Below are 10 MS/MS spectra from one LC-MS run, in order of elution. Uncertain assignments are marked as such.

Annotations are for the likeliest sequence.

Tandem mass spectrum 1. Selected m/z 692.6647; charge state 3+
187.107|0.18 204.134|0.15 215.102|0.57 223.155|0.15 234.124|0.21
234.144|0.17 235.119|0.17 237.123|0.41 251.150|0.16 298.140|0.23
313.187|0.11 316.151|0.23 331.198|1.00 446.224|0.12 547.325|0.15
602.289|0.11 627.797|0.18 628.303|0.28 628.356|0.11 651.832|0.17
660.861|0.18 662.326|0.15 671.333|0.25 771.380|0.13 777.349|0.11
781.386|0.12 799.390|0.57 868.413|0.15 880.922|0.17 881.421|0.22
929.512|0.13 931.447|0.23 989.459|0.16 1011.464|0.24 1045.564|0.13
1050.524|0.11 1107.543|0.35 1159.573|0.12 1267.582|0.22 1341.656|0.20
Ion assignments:
m/z 234.144: y2
m/z 331.198: y3
m/z 446.224: y4
m/z 1050.524: y11
m/z 1107.543: y12
m/z 1341.656: y14
m/z 671.333: y14 2+
m/z 799.390: y18 2+
m/z 880.922: y19 2+
m/z 931.447: y20 2+
m/z 215.102: b2
m/z 316.151: b3
m/z 313.187: y3-H2O
m/z 662.326: y14-H2O 2+
m/z 298.140: b3-H2O
m/z 187.107: a2
m/z 235.119: internal-PH
m/z 881.421: y19 2+ isotope
Hits: {"VDTYGGAAPHGGGAFSGKDPSK": "90%"}

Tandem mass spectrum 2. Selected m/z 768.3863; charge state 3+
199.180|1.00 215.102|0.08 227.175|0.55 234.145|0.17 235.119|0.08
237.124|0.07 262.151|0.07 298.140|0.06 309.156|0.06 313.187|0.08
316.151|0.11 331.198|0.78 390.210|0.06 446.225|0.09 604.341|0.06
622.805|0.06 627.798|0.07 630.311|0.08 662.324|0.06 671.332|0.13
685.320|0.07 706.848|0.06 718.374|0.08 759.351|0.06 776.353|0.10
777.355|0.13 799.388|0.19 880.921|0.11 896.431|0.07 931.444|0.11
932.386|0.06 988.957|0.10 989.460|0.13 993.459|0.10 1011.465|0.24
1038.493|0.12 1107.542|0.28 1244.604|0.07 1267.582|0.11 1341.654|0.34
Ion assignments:
m/z 234.145: y2
m/z 331.198: y3
m/z 446.225: y4
m/z 718.374: y7
m/z 1107.542: y12
m/z 1244.604: y13
m/z 622.805: y13 2+
m/z 1341.654: y14
m/z 671.332: y14 2+
m/z 706.848: y15 2+
m/z 799.388: y18 2+
m/z 880.921: y19 2+
m/z 931.444: y20 2+
m/z 988.957: y21 2+
m/z 1038.493: y22 2+
m/z 227.175: b2
m/z 313.187: y3-H2O
m/z 215.102: y4-NH3 2+
m/z 662.324: y14-H2O 2+
m/z 199.180: a2
m/z 235.119: internal-PH
m/z 298.140: internal-VDT-H2O
m/z 316.151: internal-VDT
m/z 989.460: y21 2+ isotope
Hits: {"IIVDTYGGAAPHGGGAFSGKDPSK isolated at M+1": "99%"}

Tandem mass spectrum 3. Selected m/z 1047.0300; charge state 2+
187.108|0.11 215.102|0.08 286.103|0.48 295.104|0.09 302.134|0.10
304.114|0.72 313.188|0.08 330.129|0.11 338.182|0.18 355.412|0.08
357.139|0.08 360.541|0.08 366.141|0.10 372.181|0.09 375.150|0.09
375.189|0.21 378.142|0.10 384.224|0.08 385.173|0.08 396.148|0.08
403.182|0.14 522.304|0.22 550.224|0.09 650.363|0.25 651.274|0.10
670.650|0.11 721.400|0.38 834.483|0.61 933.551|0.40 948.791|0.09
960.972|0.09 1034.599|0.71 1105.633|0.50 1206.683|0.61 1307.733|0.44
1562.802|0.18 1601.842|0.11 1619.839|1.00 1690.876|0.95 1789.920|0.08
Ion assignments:
m/z 338.182: y2
m/z 522.304: y4
m/z 650.363: y5
m/z 721.400: y6
m/z 834.483: y7
m/z 933.551: y8
m/z 1034.599: y9
m/z 1105.633: y10
m/z 1206.683: y11
m/z 1307.733: y12
m/z 1619.839: y16
m/z 1690.876: y17
m/z 304.114: b3
m/z 403.182: b4
m/z 286.103: b3-H2O
m/z 385.173: b4-H2O
m/z 375.189: a4
m/z 187.108: internal-DV-CO
m/z 215.102: internal-DV
m/z 302.134: internal-SDV
m/z 313.188: internal-LAQ
m/z 357.139: internal-D[Dehydrated]GTT
m/z 384.224: internal-LAQA
Hits: {"TSDVAGD[Dehydrated]GTTTATVLAQAIYR": "45%", "TSDVAGDGT[Dehydrated]TTATVLAQAIYR": "45%"}

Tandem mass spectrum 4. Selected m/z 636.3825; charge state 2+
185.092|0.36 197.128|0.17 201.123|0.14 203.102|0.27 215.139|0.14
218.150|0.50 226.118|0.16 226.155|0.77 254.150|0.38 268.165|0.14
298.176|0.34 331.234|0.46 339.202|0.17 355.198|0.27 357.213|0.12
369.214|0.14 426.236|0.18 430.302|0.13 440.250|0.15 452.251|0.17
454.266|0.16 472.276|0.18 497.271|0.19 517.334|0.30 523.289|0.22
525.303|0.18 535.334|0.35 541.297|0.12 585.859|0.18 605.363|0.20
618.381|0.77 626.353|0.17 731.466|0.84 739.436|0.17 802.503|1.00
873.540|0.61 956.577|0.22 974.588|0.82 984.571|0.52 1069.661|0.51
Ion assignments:
m/z 218.150: y2
m/z 331.234: y3
m/z 430.302: y4
m/z 517.334: y5
m/z 618.381: y6
m/z 731.466: y7
m/z 802.503: y8
m/z 873.540: y9
m/z 956.577: y10
m/z 1069.661: y11
m/z 535.334: y11 2+
m/z 585.859: y12 2+
m/z 203.102: b2
m/z 541.297: b6
m/z 201.123: y2-NH3
m/z 185.092: b2-H2O
m/z 298.176: b3-H2O
m/z 452.251: b5-H2O
m/z 523.289: b6-H2O
m/z 197.128: internal-LT[Dehydrated]
m/z 215.139: internal-TL
m/z 226.118: internal-T[Dehydrated]AA
m/z 268.165: internal-LT[Dehydrated]A
m/z 339.202: internal-LT[Dehydrated]AA
m/z 357.213: internal-AAIT
m/z 369.214: internal-TLT[Dehydrated]A
Hits: {"TTLT[Dehydrated]AAITSVLAK": "70%"}

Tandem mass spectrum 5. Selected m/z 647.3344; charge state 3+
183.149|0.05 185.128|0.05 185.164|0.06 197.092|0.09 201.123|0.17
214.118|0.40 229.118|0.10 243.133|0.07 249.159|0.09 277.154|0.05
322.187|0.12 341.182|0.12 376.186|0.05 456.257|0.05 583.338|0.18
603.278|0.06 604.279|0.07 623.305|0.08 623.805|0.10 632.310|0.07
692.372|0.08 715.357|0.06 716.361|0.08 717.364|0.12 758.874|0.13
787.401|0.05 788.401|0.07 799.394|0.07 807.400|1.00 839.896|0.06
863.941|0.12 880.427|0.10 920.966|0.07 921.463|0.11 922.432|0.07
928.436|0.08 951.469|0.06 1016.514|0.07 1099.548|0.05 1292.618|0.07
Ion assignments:
m/z 322.187: y2
m/z 692.372: y5
m/z 715.357: y12 2+
m/z 758.874: y13 2+
m/z 807.400: y14 2+
m/z 863.941: y15 2+
m/z 920.966: y16 2+
m/z 214.118: b2
m/z 197.092: b2-NH3
m/z 243.133: internal-IE
m/z 341.182: internal-VSPG
m/z 921.463: y16 2+ isotope
Hits: {"VNIPSFLVSPGDQIEFR with a sodium ion in place of a proton (+21.982 Da) (unlocalised)": "40%"}

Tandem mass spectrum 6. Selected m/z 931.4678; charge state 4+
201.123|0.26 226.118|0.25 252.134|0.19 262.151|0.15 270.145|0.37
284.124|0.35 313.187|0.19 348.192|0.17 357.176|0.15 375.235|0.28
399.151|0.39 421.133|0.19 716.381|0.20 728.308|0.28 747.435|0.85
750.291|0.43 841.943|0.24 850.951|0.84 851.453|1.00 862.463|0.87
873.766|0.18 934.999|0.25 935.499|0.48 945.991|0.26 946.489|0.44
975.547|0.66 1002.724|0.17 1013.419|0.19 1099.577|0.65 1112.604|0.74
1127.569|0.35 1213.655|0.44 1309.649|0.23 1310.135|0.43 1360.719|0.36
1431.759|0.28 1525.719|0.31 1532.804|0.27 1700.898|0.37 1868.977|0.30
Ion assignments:
m/z 262.151: y2
m/z 375.235: y3
m/z 747.435: y7
m/z 862.463: y8
m/z 975.547: y9
m/z 1112.604: y10
m/z 1213.655: y11
m/z 1360.719: y12
m/z 1431.759: y13
m/z 716.381: y13 2+
m/z 1532.804: y14
m/z 1700.898: y16
m/z 850.951: y16 2+
m/z 1868.977: y18
m/z 934.999: y18 2+
m/z 1099.577: y21 2+
m/z 1309.649: y25 2+
m/z 1525.719: b15
m/z 841.943: y16-H2O 2+
m/z 226.118: b3-H2O
m/z 201.123: internal-VT
m/z 252.134: internal-PAT-H2O
m/z 270.145: internal-PAT
m/z 284.124: internal-DPA
m/z 313.187: internal-QAI
m/z 348.192: internal-AIY
m/z 421.133: internal-PAD[Cation:Na]D
m/z 851.453: y16 2+ isotope
m/z 935.499: y18 2+ isotope
Hits: {"GSVTSVQAIYVPADDLTDPAPATAFTHLDATTVLSR with a sodium ion in place of a proton (+21.982 Da) (unlocalised)": "40%"}

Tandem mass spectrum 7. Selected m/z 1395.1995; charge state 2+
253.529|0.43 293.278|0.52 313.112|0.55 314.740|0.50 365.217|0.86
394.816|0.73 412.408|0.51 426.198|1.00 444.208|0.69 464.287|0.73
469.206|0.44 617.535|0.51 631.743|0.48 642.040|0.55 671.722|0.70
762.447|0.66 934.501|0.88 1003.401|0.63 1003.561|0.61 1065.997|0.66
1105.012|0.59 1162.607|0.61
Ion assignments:
m/z 365.217: y3
m/z 464.287: y4
m/z 762.447: y7
m/z 934.501: y9
m/z 1162.607: y11
m/z 444.208: b5
m/z 313.112: b4-H2O
m/z 426.198: b5-H2O
Hits: {"DGASLLTQAGEEN[Deamidated]AGLVDIGDNLAVAFK": "30%", "DGASLLTQAGEENAGLVDIGDNLAVAFK isolated at M+1": "25%", "DGASLLTQ[Deamidated]AGEENAGLVDIGDNLAVAFK": "5%"}

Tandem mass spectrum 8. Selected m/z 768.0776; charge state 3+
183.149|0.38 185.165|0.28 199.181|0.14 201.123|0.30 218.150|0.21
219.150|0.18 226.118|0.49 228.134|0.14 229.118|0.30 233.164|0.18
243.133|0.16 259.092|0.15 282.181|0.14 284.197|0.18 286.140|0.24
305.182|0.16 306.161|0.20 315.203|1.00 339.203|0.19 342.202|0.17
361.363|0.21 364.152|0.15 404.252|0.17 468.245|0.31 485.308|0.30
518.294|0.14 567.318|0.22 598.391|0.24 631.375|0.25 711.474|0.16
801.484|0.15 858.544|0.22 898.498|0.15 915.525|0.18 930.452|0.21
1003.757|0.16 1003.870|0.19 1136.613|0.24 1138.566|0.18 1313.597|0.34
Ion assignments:
m/z 218.150: y2
m/z 305.182: y3
m/z 404.252: y4
m/z 518.294: y5
m/z 631.375: y6
m/z 801.484: y8
m/z 915.525: y9
m/z 201.123: y2-NH3
m/z 898.498: y9-NH3
Hits: {"GVPQIEVTFDIDANGILNVSAK isolated at M+2": "90%"}

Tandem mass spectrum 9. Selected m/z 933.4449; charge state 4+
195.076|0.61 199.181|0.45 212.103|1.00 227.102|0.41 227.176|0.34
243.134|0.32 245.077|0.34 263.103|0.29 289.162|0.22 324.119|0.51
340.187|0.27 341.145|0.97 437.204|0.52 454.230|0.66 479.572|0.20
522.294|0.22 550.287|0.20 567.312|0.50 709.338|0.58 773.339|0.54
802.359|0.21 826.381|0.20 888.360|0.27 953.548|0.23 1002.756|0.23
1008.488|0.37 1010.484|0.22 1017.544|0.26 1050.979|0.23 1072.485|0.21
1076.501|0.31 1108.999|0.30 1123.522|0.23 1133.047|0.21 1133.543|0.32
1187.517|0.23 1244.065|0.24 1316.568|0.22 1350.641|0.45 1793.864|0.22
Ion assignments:
m/z 289.162: y2
m/z 773.339: y6
m/z 888.360: y7
m/z 1072.485: y9
m/z 1187.517: y10
m/z 1050.979: y18 2+
m/z 1244.065: y22 2+
m/z 212.103: b2
m/z 341.145: b3
m/z 454.230: b4
m/z 567.312: b5
m/z 709.338: y6-CH4SO
m/z 1008.488: y9-CH4SO
m/z 1350.641: y12-CH4SO
m/z 195.076: b2-NH3
m/z 324.119: b3-NH3
m/z 437.204: b4-NH3
m/z 550.287: b5-NH3
m/z 199.181: internal-LL-CO
m/z 227.102: internal-PE
m/z 227.176: internal-LL
m/z 243.134: internal-EL
m/z 245.077: internal-DE
m/z 263.103: internal-FD
m/z 340.187: internal-PEL
Hits: {"NPELLIFDEATSALDNESEKVVQDAIDHAM[Oxidation]ENR isolated at M+1": "85%"}

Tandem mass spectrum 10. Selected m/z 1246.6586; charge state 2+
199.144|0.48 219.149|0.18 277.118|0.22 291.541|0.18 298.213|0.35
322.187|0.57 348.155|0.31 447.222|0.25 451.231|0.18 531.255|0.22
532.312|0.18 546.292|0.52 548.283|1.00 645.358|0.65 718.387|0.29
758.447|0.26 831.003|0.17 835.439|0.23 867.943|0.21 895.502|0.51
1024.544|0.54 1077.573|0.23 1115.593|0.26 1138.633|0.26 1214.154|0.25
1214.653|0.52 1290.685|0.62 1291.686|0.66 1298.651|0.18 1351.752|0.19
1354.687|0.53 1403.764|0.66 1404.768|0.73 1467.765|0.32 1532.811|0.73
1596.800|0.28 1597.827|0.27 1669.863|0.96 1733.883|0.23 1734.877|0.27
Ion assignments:
m/z 322.187: y2
m/z 451.231: y3
m/z 548.283: y4
m/z 718.387: y6
m/z 1354.687: y12
m/z 1467.765: y13
m/z 1596.800: y14
m/z 1733.883: y15
m/z 199.144: b2
m/z 298.213: b3
m/z 645.358: b6
m/z 758.447: b7
m/z 895.502: b8
m/z 1024.544: b9
m/z 531.255: y4-NH3
m/z 1077.573: y9-CH4SO
m/z 1290.685: y12-CH4SO
m/z 1403.764: y13-CH4SO
m/z 1532.811: y14-CH4SO
m/z 1669.863: y15-CH4SO
m/z 1214.154: prec-CH4SO 2+
m/z 277.118: internal-FE
m/z 348.155: internal-FEA
m/z 447.222: internal-VFEA
m/z 1214.653: prec-CH4SO 2+ isotope
m/z 1291.686: y12-CH4SO isotope
m/z 1404.768: y13-CH4SO isotope
m/z 1734.877: y15 isotope
Hits: {"VVVFEALHELGGVLM[Oxidation]YGIPEFR isolated at M+1": "99%"}

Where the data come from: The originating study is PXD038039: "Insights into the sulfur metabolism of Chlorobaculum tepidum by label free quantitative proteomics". Sample organism: Chlorobaculum tepidum TLS. Conditions of this sample: material: whole cell lysate; time: 40 hours post incubation. Digested with trypsin. These are HCD spectra.